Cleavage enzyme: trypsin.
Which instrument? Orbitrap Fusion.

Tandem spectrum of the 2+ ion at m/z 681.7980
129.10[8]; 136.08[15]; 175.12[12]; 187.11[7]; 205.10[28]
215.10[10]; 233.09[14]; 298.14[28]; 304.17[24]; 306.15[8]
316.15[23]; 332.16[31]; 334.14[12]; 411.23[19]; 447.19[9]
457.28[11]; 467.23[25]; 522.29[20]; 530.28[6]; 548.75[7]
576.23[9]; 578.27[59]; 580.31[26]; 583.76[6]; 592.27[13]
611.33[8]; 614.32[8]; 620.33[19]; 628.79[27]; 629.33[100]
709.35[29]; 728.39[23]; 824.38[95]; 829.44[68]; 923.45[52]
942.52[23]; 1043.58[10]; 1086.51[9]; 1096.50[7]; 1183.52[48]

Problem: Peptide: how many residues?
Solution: Peptide length = 10 residues.

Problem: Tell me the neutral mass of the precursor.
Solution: 1361.581 Da, where the mass equals 2 times (m/z − 1.00728).

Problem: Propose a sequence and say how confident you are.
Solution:
  [+42.0106]-M[+15.9949]SYVDEIYER, 99%

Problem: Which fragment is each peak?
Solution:
ion	m/z
y6	824.38
y9-H2O²⁺	578.27
y7	923.45
y5	709.35
y4	580.31
y3	467.23
y2	304.17
Imm-Y	136.08
y1	175.12
y8	1086.51